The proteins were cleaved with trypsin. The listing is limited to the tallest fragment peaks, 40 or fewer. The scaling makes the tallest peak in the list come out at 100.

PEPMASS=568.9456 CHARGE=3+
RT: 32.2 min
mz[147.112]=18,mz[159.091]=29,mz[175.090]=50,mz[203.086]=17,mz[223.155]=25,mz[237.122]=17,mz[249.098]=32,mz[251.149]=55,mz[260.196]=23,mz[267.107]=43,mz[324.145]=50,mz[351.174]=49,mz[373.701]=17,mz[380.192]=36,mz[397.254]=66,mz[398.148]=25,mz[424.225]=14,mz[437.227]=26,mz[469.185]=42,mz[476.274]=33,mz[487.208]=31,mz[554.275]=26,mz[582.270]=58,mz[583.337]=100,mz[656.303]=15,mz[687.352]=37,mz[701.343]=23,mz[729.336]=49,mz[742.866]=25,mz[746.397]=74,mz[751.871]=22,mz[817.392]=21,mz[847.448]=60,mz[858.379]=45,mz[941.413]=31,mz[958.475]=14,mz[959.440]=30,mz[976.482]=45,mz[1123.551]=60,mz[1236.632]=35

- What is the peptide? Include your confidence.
  AMEHLFETYWHLK 0.99

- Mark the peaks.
  147.11 -> y1 +K | 260.20 -> y2 +L | 397.25 -> y3 +H | 583.34 -> y4 +W | 746.40 -> y5 +Y | 373.70 -> y5^2 | 847.45 -> y6 +T | 424.23 -> y6^2 | 976.48 -> y7 +E | 1123.55 -> y8 +F | 1236.63 -> y9 +L | 687.35 -> y10^2 +H | 751.87 -> y11^2 +E | 817.39 -> y12^2 +M | 203.09 -> b2 +AM | 469.19 -> b4 +EH | 582.27 -> b5 +L | 729.34 -> b6 +F | 858.38 -> b7 +E | 958.48 -> y7-18 | 742.87 -> y11-18^2 | 941.41 -> b8-18 | 175.09 -> a2 | 554.28 -> a5 | 701.34 -> a6 | 223.16 -> int HL-28 | 249.10 -> int EH-18 | 251.15 -> int HL | 267.11 -> int EH | 324.15 -> int WH | 380.19 -> int EHL | 398.15 -> int MEH | 437.23 -> int WHL | 487.21 -> int YWH | 159.09 -> imm. W

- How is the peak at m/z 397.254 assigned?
  The peak at m/z 397.254 belongs to y3, i.e. the last 3 residues (HLK), charge 1+.